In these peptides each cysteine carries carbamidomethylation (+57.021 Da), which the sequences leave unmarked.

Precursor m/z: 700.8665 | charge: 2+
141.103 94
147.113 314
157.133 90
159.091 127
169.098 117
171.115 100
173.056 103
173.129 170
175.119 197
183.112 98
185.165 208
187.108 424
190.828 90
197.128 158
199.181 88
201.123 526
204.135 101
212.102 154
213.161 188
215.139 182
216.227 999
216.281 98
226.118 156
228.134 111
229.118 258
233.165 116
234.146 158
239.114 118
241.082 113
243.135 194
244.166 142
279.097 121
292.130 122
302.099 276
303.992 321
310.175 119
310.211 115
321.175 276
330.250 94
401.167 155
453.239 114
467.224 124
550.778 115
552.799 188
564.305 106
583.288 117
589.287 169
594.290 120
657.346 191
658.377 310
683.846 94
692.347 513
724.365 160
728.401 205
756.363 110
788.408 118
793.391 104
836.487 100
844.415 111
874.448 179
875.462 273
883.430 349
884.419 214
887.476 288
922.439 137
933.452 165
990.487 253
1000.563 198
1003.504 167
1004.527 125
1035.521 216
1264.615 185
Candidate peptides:
  GDEVIVELVENGK	0.99
Mods: none
Elemental formula: C60H101N15O23
Monoisotopic mass: 1399.7195 Da
Precursor error: -0.7 ppm
Explained intensity: 20%
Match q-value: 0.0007
Source protein: Myosin-11 (MYH11, A0A3Q1LWN6)
Protein positions: 55-67
Taxon: Bos taurus
Neutral mass: 1399.718 Da
Residues whose order the peaks leave open: G1-D2, E7-N11
Peak labels: y1 at 147.113; b2 at 173.056; y2-NH3 at 187.108; y2 at 204.135; b3 at 302.099; b4 at 401.167; parent-NH3^2 at 692.347; b7-H2O at 724.365; y7 at 788.408; y8 at 887.476; y9 at 1000.563

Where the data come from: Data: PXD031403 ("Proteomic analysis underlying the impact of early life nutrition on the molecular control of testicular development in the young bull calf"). This sample is of Bos taurus origin. Sample conditions: material: testes parenchyma. Cleavage enzyme: trypsin. Measured on Q Exactive (HCD).